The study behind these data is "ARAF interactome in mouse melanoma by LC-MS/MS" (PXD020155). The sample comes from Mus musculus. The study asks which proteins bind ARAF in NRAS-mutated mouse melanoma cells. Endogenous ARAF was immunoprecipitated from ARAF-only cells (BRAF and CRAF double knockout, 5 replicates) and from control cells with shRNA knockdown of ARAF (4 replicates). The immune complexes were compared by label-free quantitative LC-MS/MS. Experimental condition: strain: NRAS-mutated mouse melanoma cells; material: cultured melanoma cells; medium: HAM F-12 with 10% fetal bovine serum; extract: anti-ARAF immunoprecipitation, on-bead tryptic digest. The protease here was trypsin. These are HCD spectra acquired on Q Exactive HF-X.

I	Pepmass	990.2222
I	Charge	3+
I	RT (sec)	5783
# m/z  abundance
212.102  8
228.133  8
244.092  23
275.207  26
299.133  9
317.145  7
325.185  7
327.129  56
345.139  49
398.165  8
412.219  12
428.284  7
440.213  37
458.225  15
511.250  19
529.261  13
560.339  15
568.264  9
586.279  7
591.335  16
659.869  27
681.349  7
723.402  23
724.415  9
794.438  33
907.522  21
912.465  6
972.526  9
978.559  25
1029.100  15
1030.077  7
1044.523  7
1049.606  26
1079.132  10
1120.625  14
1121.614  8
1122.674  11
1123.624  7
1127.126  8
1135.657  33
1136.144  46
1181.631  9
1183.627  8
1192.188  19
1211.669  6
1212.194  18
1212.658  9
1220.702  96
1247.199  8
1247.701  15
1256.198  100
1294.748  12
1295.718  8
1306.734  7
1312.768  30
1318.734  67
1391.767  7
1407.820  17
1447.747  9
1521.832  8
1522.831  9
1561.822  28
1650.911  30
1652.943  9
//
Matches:
#1 DAGTIAGLNVLRIINEPTAAAIAYGLDKK (confidence 0.99)
Modified residues: none; Elemental formula: C132H222N36O41; Monoisotopic mass: 2967.6393 Da; Error: +1.8 ppm; Explained intensity: 81%; Backbone bonds with an ion: 19 of 28; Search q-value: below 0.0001; Neutral mass: 2967.645 Da
Fragment matches: 228.133 [int LN] | 244.092 [b3] | 275.207 [y2] | 317.145 [a4] | 327.129 [b4-H2O] | 345.139 [b4] | 412.219 [int PTAAA] | 440.213 [b5-H2O] | 458.225 [b5] | 511.250 [b6-H2O] | 529.261 [b6] | 560.339 [y5] | 568.264 [b7-H2O] | 586.279 [b7] | 591.335 [b12^2] | 659.869 [y13^2] | 681.349 [b8-H2O] | 723.402 [y6] | 794.438 [y7] | 907.522 [y8] | 912.465 [b10] | 978.559 [y9] | 1029.100 [y19^2] | 1049.606 [y10] | 1120.625 [y11] | 1123.624 [b23^2] | 1127.126 [y21-NH3^2] | 1135.657 [y21^2] | 1192.188 [y22^2] | 1212.194 [y23-NH3^2] | 1220.702 [y23^2] | 1247.199 [y24-H2O^2] | 1247.701 [y24-NH3^2] | 1256.198 [y24^2] | 1294.748 [b13] | 1312.768 [y25^2] | 1318.734 [y13] | 1407.820 [b14] | 1561.822 [y15] | 1650.911 [b16]